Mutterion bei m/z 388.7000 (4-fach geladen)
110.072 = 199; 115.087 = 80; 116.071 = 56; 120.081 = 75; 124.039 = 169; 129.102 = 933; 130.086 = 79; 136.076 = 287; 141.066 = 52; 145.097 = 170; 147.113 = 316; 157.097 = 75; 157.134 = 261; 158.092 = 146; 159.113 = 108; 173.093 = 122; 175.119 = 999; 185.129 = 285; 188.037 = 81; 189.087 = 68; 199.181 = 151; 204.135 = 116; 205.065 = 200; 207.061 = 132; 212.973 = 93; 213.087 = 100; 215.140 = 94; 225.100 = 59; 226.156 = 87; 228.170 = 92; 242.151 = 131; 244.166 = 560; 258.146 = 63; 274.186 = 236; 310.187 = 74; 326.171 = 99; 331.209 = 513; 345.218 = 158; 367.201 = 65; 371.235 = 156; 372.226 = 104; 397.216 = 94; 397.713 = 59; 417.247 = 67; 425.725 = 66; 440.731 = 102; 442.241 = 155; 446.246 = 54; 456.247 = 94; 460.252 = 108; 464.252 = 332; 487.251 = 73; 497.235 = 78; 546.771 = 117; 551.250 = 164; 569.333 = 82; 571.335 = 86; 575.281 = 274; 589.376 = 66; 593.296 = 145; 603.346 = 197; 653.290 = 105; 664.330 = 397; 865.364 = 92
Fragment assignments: 175.12 [y1], 274.19 [y2], 331.21 [y3], 460.25 [y4], 575.28 [y5], 228.17 [b2], 397.22 [b7 2+], 440.73 [b8 2+], 546.77 [b10 2+], 158.09 [y1-NH3], 442.24 [y4-H2O], 110.07 [H immonium]
Proposed sequence: VKGEELHSPDEGVR (confident)
Molecular formula: C65H106N20O24
Measured neutral mass: 1550.771 Da
Order not fixed by the main ion series: V1-K2, G3-H7
Probably co-isolated: LAEPYGK, charge 2, m/z 389.21; its peaks: 147.11 [y1], 185.13 [b2], 204.14 [y2], 367.20 [y3], 464.25 [y4], 593.30 [y5], 664.33 [y6]

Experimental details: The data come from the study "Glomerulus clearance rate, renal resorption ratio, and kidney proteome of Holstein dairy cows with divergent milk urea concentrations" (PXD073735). The biological source of the sample is Bos taurus. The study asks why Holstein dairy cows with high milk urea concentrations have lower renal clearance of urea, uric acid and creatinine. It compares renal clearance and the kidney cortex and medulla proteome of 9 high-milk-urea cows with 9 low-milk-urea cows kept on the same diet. Sample conditions: strain: German Holstein; material: kidney cortex and medulla; medium: total mixed ration, 15% crude protein. Protein cleavage by trypsin. The measurements were made on Q Exactive HF.